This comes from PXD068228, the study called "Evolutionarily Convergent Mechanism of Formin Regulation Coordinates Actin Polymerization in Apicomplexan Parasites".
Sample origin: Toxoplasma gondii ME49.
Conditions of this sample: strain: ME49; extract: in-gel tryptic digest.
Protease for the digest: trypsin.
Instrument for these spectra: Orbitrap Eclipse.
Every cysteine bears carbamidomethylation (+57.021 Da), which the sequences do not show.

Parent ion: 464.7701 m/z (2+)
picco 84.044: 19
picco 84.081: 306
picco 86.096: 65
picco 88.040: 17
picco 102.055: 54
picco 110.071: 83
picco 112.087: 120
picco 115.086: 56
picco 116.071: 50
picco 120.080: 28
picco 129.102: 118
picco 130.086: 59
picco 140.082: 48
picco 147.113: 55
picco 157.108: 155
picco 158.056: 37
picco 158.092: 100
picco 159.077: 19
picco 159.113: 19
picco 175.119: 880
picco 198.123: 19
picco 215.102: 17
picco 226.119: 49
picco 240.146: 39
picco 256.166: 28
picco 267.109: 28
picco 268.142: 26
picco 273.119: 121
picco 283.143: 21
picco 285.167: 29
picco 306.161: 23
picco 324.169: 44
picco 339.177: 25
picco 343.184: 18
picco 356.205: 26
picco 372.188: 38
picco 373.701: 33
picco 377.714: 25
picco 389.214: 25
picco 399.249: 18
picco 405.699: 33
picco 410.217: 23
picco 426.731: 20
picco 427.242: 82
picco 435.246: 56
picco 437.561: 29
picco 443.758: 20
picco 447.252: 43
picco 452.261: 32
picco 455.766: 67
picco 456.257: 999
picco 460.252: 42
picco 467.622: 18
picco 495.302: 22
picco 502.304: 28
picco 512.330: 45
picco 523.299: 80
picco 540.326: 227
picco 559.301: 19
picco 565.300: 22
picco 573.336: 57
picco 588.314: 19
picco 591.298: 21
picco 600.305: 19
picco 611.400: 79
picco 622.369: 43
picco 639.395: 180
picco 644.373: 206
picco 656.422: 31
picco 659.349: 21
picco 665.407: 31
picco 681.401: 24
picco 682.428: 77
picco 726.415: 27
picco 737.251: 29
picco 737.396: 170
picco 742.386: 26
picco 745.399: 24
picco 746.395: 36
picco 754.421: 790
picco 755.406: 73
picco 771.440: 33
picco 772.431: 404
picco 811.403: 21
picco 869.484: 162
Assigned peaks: 175.119 -> y1 +R | 389.214 -> y3 +VD | 502.304 -> y4 +L | 573.336 -> y5 +A | 644.373 -> y6 +A | 772.431 -> y7 +Q | 285.167 -> b2 +RQ | 356.205 -> b3 +A | 427.242 -> b4 +A | 540.326 -> b5 +L | 639.395 -> b6 +V | 754.421 -> b7 +D | 377.714 -> b7(2+) | 157.108 -> y1-H2O | 158.092 -> y1-NH3 | 273.119 -> y2-NH3 | 372.188 -> y3-NH3 | 755.406 -> y7-NH3 | 268.142 -> b2-NH3 | 339.177 -> b3-NH3 | 410.217 -> b4-NH3 | 523.299 -> b5-NH3 | 622.369 -> b6-NH3 | 737.396 -> b7-NH3 | 399.249 -> a4 | 512.330 -> a5 | 611.400 -> a6 | 455.766 -> p-H2O(2+) | 456.257 -> p-NH3(2+) | 215.102 -> internal VD | 256.166 -> internal AAL | 84.044 -> Q-NH3 immonium | 86.096 -> L/I immonium | 88.040 -> D immonium | 112.087 -> R-NH3 immonium
Sequence: RQAALVDR
Confidence in the match: almost certain, 99%
PTMs: none
Formula: C38H69N15O12
Mass error: +0.7 ppm
Intensity explained: 71%
From protein: Formin FRM1 (FRM1, S8F5G6)
Species: Toxoplasma gondii
Measured neutral mass: 927.526 Da